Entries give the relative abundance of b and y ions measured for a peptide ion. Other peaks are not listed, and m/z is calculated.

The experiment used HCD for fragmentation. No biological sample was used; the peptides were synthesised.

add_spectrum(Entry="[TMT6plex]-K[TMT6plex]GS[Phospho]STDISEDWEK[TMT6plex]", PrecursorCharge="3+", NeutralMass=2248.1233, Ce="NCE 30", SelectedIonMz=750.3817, ms2=[(376.276,10000,"y1"),(691.398,9800,"y3"),(557.781,9702,"b6²⁺"),(505.318,5898,"y2"),(1022.499,5098,"y6"),(806.425,3999,"y4"),(779.874,3601,"b10²⁺"),(1135.583,2900,"y7"),(614.323,2400,"b7²⁺"),(935.467,1700,"y5"),(406.228,1500,"b3²⁺"),(999.528,1400,"b5"),(322.728,1000,"b2²⁺"),(1250.610,900,"y8"),(1438.690,800,"y10"),(294.218,700,"b1²⁺"),(587.428,600,"b1"),(937.435,500,"b12²⁺"),(346.202,400,"y3²⁺"),(898.480,400,"b4")])

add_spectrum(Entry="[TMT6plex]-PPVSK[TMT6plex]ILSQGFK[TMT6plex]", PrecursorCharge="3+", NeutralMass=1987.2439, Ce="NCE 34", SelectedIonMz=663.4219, ms2=[(795.456,10000,"y5"),(376.276,9092,"y1"),(580.366,8184,"y3"),(831.521,8184,"y11²⁺"),(908.540,8184,"y6"),(484.321,5454,"b5²⁺"),(540.863,4546,"b6²⁺"),(597.405,4546,"b7²⁺"),(733.461,4546,"y9²⁺"),(523.344,3635,"y2"),(708.424,3635,"y4"),(640.921,2727,"b8²⁺"),(1021.624,2727,"y7"),(704.950,1818,"b9²⁺"),(327.223,909,"b1"),(610.376,909,"b4"),(689.945,909,"y8²⁺"),(806.995,909,"b11²⁺"),(1080.718,909,"b6"),(1662.035,909,"y11")])

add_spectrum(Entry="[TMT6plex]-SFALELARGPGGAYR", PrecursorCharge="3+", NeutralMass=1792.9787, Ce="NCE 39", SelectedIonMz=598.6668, ms2=[(175.119,10000,"y1"),(777.434,7617,"b5"),(677.337,7144,"y7"),(535.308,6665,"b3"),(648.392,5713,"b4"),(509.283,4761,"y10²⁺"),(464.271,2856,"b2"),(620.315,2856,"y6"),(728.909,2856,"b13²⁺"),(317.202,2380,"b1"),(559.332,2380,"b8²⁺"),(693.391,2380,"b12²⁺"),(810.441,2380,"b14²⁺"),(523.262,1904,"y5"),(409.219,1428,"y3"),(890.518,1428,"b6"),(665.865,952,"y13²⁺"),(739.399,952,"y14²⁺"),(310.661,476,"y6²⁺"),(338.182,476,"y2"),(452.741,476,"y9²⁺"),(587.843,476,"b9²⁺"),(961.556,476,"b7")])

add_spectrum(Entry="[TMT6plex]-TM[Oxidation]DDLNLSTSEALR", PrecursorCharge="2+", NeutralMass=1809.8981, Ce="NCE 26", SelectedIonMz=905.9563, ms2=[(175.119,10000,"y1"),(359.240,6362,"y3"),(331.218,5454,"b1"),(708.307,4546,"b4"),(593.280,2727,"b3"),(763.394,2727,"y7"),(575.315,1818,"y5"),(876.479,1818,"y8"),(676.362,909,"y6"),(821.391,909,"b5")])

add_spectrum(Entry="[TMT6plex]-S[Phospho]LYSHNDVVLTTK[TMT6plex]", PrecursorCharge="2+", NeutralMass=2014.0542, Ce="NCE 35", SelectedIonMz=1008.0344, ms2=[(691.455,10000,"y4"),(578.371,9800,"y3"),(376.276,8198,"y1"),(477.323,7402,"y2"),(790.524,6699,"y5"),(889.592,5601,"y6"),(1118.662,4199,"y8"),(1004.619,2600,"y7"),(397.169,2500,"b1"),(1342.753,1801,"y10"),(1255.721,1700,"y9"),(563.742,1500,"b7²⁺"),(628.364,1300,"y9²⁺"),(1505.816,1100,"y11"),(673.316,1000,"b3"),(613.276,700,"b8²⁺"),(671.880,400,"y10²⁺")])

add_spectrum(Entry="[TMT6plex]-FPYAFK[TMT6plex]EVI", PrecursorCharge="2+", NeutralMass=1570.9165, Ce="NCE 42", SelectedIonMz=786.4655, ms2=[(377.239,10000,"b1"),(1195.692,2600,"y8"),(708.392,2200,"b4"),(231.170,1899,"y2"),(717.471,1899,"y4"),(637.355,1700,"b3"),(864.539,1600,"y5"),(935.576,1500,"y6"),(671.384,1100,"b7²⁺"),(855.460,1000,"b5"),(474.291,800,"b2"),(606.863,600,"b6²⁺"),(1098.640,600,"y7"),(132.102,100,"y1")])

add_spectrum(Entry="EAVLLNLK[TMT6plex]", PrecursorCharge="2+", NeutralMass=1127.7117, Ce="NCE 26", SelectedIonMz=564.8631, ms2=[(603.403,10000,"y3"),(716.487,6001,"y4"),(376.276,5400,"y1"),(300.155,3301,"b3"),(489.360,2700,"y2"),(413.239,2400,"b4"),(829.571,2200,"y5"),(201.087,1300,"b2"),(526.324,800,"b5")])

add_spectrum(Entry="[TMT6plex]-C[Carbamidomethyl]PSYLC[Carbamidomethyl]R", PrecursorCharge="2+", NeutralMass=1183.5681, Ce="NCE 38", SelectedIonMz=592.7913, ms2=[(795.382,10000,"y6"),(390.201,9302,"b1"),(737.349,6802,"b4"),(175.119,6201,"y1"),(850.433,3601,"b5"),(574.286,2900,"b3"),(335.150,1100,"y2"),(1010.464,1100,"b6"),(611.297,600,"y4"),(698.329,600,"y5"),(448.234,400,"y3"),(398.195,200,"y6²⁺"),(487.254,200,"b2")])

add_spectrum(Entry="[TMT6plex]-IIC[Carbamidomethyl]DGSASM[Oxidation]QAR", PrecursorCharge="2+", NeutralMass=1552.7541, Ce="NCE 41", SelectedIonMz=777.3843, ms2=[(343.254,10000,"b1"),(175.119,5356,"y1"),(456.338,4524,"b2"),(731.396,4524,"b4"),(875.449,2739,"b6"),(946.487,1904,"b7"),(788.417,1666,"b5"),(1033.519,1548,"b8"),(374.215,1428,"y3"),(616.369,1310,"b3"),(246.156,1071,"y2"),(340.163,595,"y6²⁺"),(823.373,238,"y8")])

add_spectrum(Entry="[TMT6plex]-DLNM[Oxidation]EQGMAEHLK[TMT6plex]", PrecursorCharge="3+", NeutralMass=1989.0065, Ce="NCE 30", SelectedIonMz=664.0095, ms2=[(376.276,10000,"y1"),(489.360,8999,"y2"),(626.419,5098,"y3"),(313.713,5000,"y3²⁺"),(345.197,3601,"b1"),(572.324,2900,"b3"),(826.498,2700,"y5"),(719.360,2400,"b4"),(755.461,2400,"y4"),(413.753,1700,"y5²⁺"),(1014.560,1200,"y7"),(1033.482,1200,"b7"),(378.234,1000,"y4²⁺"),(751.334,1000,"b11²⁺"),(848.402,1000,"b5"),(458.281,900,"b2"),(507.784,900,"y7²⁺"),(1364.602,800,"b10"),(479.273,600,"y6²⁺"),(976.461,600,"b6"),(957.539,500,"y6"),(1164.523,500,"b8"),(571.813,400,"y8²⁺"),(1235.560,400,"b9")])

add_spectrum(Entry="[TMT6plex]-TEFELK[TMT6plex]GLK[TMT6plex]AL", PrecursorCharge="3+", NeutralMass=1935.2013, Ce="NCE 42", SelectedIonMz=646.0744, ms2=[(730.502,10000,"y5"),(460.260,9565,"b2"),(736.371,8262,"b4"),(560.397,6089,"y3"),(331.218,5654,"b1"),(600.926,4783,"y7²⁺"),(607.329,4348,"b3"),(688.913,4348,"b8²⁺"),(738.981,3914,"y9²⁺"),(849.456,3914,"b5"),(603.860,3479,"b6²⁺"),(632.371,3044,"b7²⁺"),(544.384,2610,"y6²⁺"),(803.503,2610,"y10²⁺"),(665.447,2174,"y8²⁺"),(673.481,1740,"y4"),(1087.760,1305,"y6"),(1376.819,870,"b8")])

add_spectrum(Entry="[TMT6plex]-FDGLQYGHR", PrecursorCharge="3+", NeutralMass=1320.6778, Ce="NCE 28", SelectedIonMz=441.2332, ms2=[(549.287,10000,"b3"),(532.263,6802,"y4"),(662.371,4600,"b4"),(369.199,3899,"y3"),(660.321,2200,"y5"),(790.430,1600,"b5"),(492.266,1300,"b2"),(175.119,1200,"y1"),(266.635,1100,"y4²⁺"),(312.178,600,"y2"),(185.103,400,"y3²⁺"),(330.664,400,"y5²⁺"),(156.593,200,"y2²⁺"),(377.239,200,"b1"),(387.206,100,"y6²⁺"),(415.717,100,"y7²⁺")])

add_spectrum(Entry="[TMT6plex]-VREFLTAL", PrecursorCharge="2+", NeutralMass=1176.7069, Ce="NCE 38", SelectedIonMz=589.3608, ms2=[(488.295,10000,"b6²⁺"),(523.813,7598,"b7²⁺"),(132.102,4500,"y1"),(203.139,3701,"y2"),(437.771,3201,"b5²⁺"),(381.229,2200,"b4²⁺"),(874.535,1801,"b5"),(975.582,1600,"b6"),(761.451,1100,"b4"),(1046.620,1000,"b7"),(329.239,900,"b1"),(485.340,700,"b2"),(849.483,700,"y7"),(614.382,500,"b3"),(304.187,400,"y3")])